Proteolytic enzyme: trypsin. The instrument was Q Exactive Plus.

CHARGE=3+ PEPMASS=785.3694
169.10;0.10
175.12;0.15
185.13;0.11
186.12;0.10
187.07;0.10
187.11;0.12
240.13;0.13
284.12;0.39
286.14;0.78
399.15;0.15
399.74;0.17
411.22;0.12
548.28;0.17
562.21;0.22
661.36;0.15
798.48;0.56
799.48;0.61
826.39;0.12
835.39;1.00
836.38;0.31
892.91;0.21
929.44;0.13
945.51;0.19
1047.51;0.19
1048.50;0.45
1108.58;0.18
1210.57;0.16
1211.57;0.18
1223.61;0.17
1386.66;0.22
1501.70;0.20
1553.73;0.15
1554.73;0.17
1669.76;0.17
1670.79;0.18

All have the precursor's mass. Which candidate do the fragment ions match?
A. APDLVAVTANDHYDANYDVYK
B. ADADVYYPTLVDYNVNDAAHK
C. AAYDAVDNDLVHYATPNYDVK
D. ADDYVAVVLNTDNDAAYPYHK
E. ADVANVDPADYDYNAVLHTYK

Choose E, ADVANVDPADYDYNAVLHTYK.

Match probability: 0.99
Assigned peaks: y(14)(2+) (835.39) | b(3) (286.14) | DPA internal (284.12) | b(9)-NH3 (836.38) | y(11) (1386.66) | PADYD internal (562.21) | y(15)(2+) (892.91) | y(12) (1501.70) | y(8) (945.51) | y(9) (1108.58) | y(4) (548.28) | y(14) (1669.76) | y(10) (1223.61) | y(13)-H2O (1554.73) | y(5) (661.36) | DPAD internal (399.15) | y(3) (411.22) | y(14)-H2O(2+) (826.39) | PA internal (169.10) | b(2) (187.07)